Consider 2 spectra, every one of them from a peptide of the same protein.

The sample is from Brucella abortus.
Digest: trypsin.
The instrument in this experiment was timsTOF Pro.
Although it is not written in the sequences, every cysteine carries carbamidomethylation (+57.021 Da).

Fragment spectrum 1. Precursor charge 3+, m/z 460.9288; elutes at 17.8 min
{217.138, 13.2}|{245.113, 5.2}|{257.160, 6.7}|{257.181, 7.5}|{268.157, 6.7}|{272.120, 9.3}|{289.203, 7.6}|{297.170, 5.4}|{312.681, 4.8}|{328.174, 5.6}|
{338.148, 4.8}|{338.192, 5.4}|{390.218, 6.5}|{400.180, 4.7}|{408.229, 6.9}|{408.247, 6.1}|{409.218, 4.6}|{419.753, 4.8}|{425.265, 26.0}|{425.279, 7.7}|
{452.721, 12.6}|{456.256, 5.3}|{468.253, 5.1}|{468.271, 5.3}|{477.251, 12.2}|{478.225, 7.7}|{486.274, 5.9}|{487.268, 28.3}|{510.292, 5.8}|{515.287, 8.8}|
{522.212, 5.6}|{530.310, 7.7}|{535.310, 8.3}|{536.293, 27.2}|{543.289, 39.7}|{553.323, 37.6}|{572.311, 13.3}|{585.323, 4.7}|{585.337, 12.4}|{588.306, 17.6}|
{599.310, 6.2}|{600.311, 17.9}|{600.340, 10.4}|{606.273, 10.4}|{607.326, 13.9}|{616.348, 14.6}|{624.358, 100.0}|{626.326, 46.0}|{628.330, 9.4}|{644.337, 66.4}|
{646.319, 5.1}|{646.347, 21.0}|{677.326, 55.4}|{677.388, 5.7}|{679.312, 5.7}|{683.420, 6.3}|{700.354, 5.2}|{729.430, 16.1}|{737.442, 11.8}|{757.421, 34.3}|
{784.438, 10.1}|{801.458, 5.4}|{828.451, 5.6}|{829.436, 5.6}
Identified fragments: 425.265: y3+ +HLR | 553.323: y4+ +Q | 624.358: y5+ +A | 312.681: y5++ | 737.442: y6+ +L | 419.753: y7++ +T | 486.274: b4+ | 543.289: b5+ +G | 644.337: b6+ +T | 757.421: b7+ +L | 828.451: b8+ +A | 408.229: y3-NH3+ | 535.310: y4-H2O+ | 536.293: y4-NH3+ | 607.326: y5-NH3+ | 468.253: b4-H2O+ | 626.326: b6-H2O+ | 729.430: a7+
Leading candidate: RIESGTLAQHLR
P(correct): 0.99
Competing matches: n/a

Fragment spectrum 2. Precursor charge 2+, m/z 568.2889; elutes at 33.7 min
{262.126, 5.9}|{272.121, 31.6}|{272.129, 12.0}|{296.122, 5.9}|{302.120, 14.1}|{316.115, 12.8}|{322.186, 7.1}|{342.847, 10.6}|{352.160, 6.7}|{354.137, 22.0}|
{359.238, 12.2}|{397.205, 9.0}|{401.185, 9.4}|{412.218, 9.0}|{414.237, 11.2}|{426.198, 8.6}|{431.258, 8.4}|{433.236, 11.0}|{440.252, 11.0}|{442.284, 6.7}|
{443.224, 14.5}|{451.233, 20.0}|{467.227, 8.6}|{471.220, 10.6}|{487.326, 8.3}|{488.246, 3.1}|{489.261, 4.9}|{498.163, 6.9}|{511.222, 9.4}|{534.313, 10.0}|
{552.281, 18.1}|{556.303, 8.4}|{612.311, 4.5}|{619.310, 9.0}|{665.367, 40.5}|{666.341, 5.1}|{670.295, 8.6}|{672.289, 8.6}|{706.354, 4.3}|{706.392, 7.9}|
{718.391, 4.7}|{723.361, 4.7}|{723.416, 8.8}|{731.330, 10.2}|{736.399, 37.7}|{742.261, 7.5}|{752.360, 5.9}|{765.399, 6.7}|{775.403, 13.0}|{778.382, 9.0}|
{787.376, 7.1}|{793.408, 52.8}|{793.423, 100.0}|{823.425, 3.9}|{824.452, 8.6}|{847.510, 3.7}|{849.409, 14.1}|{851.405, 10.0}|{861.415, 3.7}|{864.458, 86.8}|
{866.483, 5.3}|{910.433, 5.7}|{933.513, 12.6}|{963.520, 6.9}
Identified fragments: 322.186: y2+ +FR | 451.233: y3+ +E | 552.281: y4+ +T | 665.367: y5+ +L | 736.399: y6+ +A | 793.423: y7+ +G | 864.458: y8+ +A | 963.520: y9+ +V | 272.121: b3+ +GDV | 471.220: b6+ +AGA | 718.391: y6-H2O+ | 775.403: y7-H2O+ | 443.224: a6+
Leading candidate: GDVAGALTEFR
P(correct): 0.99
Competing matches: n/a

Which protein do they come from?
DNA polymerase III subunit gamma/tau (dnaX, Q57FY0).

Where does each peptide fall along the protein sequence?
RIESGTLAQHLR (188-199), GDVAGALTEFR (270-280).

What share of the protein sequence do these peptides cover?
4% of the sequence (23 out of 602 residues).